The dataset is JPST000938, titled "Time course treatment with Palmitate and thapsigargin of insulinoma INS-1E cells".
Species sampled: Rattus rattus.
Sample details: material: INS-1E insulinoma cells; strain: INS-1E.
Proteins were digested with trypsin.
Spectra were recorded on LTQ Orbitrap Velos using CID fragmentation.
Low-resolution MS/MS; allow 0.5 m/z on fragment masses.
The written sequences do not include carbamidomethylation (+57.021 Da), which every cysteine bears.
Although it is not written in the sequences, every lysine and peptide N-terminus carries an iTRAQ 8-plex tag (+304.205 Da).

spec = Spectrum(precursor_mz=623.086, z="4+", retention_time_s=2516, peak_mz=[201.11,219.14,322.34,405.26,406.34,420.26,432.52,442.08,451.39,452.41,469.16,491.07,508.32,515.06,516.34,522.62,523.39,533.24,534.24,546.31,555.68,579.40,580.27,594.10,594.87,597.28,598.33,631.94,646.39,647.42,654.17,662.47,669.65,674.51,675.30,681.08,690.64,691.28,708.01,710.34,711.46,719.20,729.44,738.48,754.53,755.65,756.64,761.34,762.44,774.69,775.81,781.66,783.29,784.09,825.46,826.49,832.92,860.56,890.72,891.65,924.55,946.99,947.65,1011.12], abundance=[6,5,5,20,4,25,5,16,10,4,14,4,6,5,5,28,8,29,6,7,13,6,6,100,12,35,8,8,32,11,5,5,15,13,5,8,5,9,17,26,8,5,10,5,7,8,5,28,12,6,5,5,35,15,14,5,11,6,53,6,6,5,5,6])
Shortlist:
- DKERGEIEVDIQFM(+15.99)R (99%)
Theoretical neutral mass: 2488.3205 Da; Share of listed intensity explained: 47%; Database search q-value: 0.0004; Protein match: Rab11 family-interacting protein 1 (Rab11fip1, Q3B7T9); Position in protein: 139-153; Precursor neutral mass: 2488.315 Da; Order not fixed by the main ion series: K2-E6, I7-E8, F13-R15
Peak assignments: b10+++ = 594.10 | b10++ = 890.72 | b8++ = 783.29 | y4+ = 597.28 | y5+ = 710.34 | b1+ = 420.26 | y6+ = 825.46 | y3+ = 469.16 | b9+++ = 555.68 | b12+++ = 674.51 | b9++ = 832.92 | b11+++ = 631.94 | y4+ isotope = 598.33 | y5+ isotope = 711.46 | y7+ = 924.55 | b12++ = 1011.12 | y6+ isotope = 826.49 | b6++ = 662.47 | b11++ = 946.99